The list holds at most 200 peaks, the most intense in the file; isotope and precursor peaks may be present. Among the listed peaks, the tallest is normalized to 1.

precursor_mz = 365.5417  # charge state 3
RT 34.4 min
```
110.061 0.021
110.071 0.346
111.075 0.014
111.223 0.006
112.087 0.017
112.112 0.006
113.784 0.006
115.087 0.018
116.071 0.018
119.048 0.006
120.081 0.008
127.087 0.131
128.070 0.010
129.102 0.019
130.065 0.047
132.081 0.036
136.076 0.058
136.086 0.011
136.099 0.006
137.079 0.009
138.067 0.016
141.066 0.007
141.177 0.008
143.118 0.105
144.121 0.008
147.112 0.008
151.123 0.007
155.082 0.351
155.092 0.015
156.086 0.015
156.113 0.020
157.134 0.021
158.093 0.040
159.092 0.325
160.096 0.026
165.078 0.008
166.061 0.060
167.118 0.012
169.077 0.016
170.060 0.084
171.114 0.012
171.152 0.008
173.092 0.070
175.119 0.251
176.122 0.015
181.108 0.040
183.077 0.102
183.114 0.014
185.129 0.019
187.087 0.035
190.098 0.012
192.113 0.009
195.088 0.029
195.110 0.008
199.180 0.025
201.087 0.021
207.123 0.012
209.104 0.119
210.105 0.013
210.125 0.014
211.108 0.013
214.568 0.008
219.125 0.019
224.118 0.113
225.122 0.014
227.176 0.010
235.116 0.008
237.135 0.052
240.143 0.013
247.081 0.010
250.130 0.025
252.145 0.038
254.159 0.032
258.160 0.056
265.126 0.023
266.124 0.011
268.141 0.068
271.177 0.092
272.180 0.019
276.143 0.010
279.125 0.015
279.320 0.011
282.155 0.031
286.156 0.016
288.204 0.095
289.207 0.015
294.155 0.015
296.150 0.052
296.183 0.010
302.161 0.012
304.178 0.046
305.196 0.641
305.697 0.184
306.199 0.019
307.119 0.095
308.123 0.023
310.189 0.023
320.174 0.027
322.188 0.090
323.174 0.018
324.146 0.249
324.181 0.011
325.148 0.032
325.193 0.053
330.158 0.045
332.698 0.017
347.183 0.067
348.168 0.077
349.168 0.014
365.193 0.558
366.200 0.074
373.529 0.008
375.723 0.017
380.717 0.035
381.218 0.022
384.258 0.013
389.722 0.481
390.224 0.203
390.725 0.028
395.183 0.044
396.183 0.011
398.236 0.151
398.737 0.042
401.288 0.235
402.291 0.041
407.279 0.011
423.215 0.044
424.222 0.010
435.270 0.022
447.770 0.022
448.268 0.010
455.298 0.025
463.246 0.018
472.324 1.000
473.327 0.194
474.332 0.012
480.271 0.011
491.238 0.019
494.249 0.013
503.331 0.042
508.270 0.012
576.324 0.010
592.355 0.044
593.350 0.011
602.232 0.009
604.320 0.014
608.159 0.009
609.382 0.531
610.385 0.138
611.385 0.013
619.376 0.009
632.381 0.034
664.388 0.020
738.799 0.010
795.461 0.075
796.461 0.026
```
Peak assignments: 175.12 y1 +R, 288.20 y2 +I, 401.29 y3 +I, 472.32 y4 +A, 609.38 y5 +H, 305.20 y5 2+, 795.46 y6 +W, 398.24 y6 2+, 447.77 y7 2+ +V, 201.09 b2 +EA, 158.09 y1-NH3, 271.18 y2-NH3, 384.26 y3-NH3, 455.30 y4-NH3, 592.36 y5-NH3, 389.72 y6-NH3 2+, 183.08 b2-H2O, 173.09 a2, 143.12 int AV-CO, 157.13 int AI-CO, 171.11 int AV, 181.11 int HA-CO, 185.13 int AI, 199.18 int II-CO, 209.10 int HA, 227.18 int II, 258.16 int VW-CO, 286.16 int VW, 296.15 int WH-CO, 322.19 int HAI, 324.15 int WH, 395.18 int WHA, 423.22 int VWH, 435.27 int HAII, 494.25 int AVWH, 508.27 int WHAI, 110.07 imm(H), 112.09 imm(R-NH3), 159.09 imm(W), 111.08 imm(H) isotope, 144.12 int AV-CO isotope, 160.10 imm(W) isotope, 176.12 y1 isotope, 210.11 int HA isotope, 272.18 y2-NH3 isotope, 289.21 y2 isotope, 305.70 y5 2+ isotope, 306.20 y5 2+ 2nd isotope, 325.15 int WH isotope, 390.22 y6-NH3 2+ isotope, 390.73 y6-NH3 2+ 2nd isotope, 396.18 int WHA isotope, 398.74 y6 2+ isotope, 402.29 y3 isotope, 424.22 int VWH isotope, 448.27 y7 2+ isotope, 473.33 y4 isotope, 474.33 y4 2nd isotope, 610.39 y5 isotope, 611.39 y5 2nd isotope, 796.46 y6 isotope
Peptide candidates: {"EAVWHAIIR": 0.99}
Chemical formula: C51H79N15O12; Calculated monoisotopic mass: 1093.6033 Da; Matched intensity: 67%; Bond coverage: 7 of 8; Organism: Saccharomyces cerevisiae; Observed mass: 1093.603 Da; Residues the ladder does not order: E1-A2

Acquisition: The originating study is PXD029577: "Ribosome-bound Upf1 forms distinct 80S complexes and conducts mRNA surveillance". Biological source: Saccharomyces cerevisiae. RNase I-digested lysates; anti-FLAG immunopurification of ribosomes; sucrose cushion pelleting; short SDS-PAGE, in-gel trypsin digestion; nanoLC C18 reversed-phase, 60 min gradient; data-dependent HCD MS/MS on Orbitrap Fusion Lumos or Q Exactive. Conditions of this sample: method: Orbitrap Fusion Lumos, C-terminal FLAG tag dataset. Proteolysis: trypsin.